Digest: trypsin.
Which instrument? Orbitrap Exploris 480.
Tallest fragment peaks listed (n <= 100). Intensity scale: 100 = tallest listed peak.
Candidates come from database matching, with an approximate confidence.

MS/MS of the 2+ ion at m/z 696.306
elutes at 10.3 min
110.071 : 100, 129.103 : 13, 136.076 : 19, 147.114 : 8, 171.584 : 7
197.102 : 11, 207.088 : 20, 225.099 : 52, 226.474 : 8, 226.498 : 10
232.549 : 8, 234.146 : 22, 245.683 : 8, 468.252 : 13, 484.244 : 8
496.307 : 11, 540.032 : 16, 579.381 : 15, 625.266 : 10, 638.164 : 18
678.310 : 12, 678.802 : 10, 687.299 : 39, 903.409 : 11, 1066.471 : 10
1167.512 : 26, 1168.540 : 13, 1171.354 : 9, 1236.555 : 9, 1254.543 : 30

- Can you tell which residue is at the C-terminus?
  Lysine, written K.

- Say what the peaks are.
  y1 +K = 147.114 | y2 +S = 234.146 | y4 +SY = 484.244 | y9 = 903.409 | y10 +Y = 1066.471 | y11 +T = 1167.512 | y12 +S = 1254.543 | b2 +HS = 225.099 | y1-H2O = 129.103 | y12-H2O = 1236.555 | b2-H2O = 207.088 | a2 = 197.102 | p-H2O(2+) = 687.299 | immonium H = 110.071 | immonium Y = 136.076

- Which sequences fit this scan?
  HSTYSSSASSYSK 99%

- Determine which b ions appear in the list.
  b2.

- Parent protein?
  Serine/threonine-protein kinase KIN4 (KIN4, Q01919), residues 347 to 359.